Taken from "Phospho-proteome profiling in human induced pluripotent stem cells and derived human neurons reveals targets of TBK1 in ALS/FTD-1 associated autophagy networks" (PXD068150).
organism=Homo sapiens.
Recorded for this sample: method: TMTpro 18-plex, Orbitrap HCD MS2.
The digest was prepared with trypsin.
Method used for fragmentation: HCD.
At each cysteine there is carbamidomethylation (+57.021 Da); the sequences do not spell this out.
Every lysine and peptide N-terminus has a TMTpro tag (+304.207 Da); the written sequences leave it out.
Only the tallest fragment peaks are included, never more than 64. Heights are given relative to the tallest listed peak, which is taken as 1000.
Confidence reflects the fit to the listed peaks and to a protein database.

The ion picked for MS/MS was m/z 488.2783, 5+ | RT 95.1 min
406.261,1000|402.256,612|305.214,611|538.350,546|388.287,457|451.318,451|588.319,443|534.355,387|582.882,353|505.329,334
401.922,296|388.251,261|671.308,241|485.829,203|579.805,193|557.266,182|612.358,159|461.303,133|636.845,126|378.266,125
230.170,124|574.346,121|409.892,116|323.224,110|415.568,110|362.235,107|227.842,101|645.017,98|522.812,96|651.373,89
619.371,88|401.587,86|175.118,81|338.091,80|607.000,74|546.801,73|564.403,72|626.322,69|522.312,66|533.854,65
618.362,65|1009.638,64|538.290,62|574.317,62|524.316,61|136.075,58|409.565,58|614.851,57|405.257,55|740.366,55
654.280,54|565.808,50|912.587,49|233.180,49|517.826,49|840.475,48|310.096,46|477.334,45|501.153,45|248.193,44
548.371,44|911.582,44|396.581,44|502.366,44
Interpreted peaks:
- 305.214: cleaved tag
- 378.266: a_1
- 406.261: b_1
- 451.318: y_1
- 477.334: a_2
- 485.829: y_3++
- 505.329: b_2
- 534.355: y_4++
- 538.290: b_7-NH3++
- 538.350: y_2
- 546.801: b_7++
- 582.882: y_5++
- 588.319: b_8-H3PO4++
- 607.000: y_10+++
- 619.371: b_3
- 636.845: b_9-H3PO4++
- 645.017: y_11+++
Interpretation: TVNSTRET(ph)PPKSK [75%] / TVNS(ph)TRETPPKSK [15%] / TVNST(ph)RETPPKSK [5%]
From protein: Heterochromatin protein 1-binding protein 3 (HP1BP3, Q5SSJ5)
Position in protein: 44-56
Taxon: Homo sapiens
Measured neutral mass: 2436.355 Da